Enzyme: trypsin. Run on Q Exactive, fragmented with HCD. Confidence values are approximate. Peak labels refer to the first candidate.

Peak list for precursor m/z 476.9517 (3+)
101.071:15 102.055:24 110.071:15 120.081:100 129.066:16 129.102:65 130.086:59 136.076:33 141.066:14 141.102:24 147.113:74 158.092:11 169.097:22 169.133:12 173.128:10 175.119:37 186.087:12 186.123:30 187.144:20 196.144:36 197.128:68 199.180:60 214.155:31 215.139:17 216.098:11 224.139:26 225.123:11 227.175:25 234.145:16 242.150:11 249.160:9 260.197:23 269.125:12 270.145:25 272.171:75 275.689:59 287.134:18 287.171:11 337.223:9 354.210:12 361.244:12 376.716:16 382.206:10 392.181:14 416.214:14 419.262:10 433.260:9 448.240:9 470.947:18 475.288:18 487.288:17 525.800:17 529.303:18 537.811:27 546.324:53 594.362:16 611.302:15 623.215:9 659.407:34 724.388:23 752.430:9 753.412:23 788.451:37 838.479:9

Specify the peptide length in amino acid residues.
Length: 12 residues.

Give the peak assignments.
- y1 +K, 147.113
- y2 +I, 260.197
- y3 +T, 361.244
- y4 +N, 475.288
- y5 +A, 546.324
- y6 +L, 659.407
- y7 +E, 788.451
- y8++ +K[Carbamidomethyl], 487.288
- y9++ +T, 537.811
- b2 +QL, 242.150
- y1-H2O, 129.102
- y1-NH3, 130.086
- y5-NH3, 529.303
- b2-H2O, 224.139
- b2-NH3, 225.123
- b3-H2O, 337.223
- b6-H2O, 752.430
- b6-NH3, 753.412
- b6-H2O++, 376.716
- b7-H2O++, 433.260
- b9-H2O++, 525.800
- a1, 101.071
- a2, 214.155
- p-H2O+++, 470.947
- int(ANT-H2O), 269.125
- int(ANT), 287.134
- int(TK[Carbamidomethyl]E), 416.214
- Imm-E, 102.055

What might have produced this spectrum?
QLLTK[Carbamidomethyl]ELANTIK (highly likely, 90%)

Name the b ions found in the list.
b2.

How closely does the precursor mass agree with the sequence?
m/z (calc) = 476.9522; error = -1.1 ppm.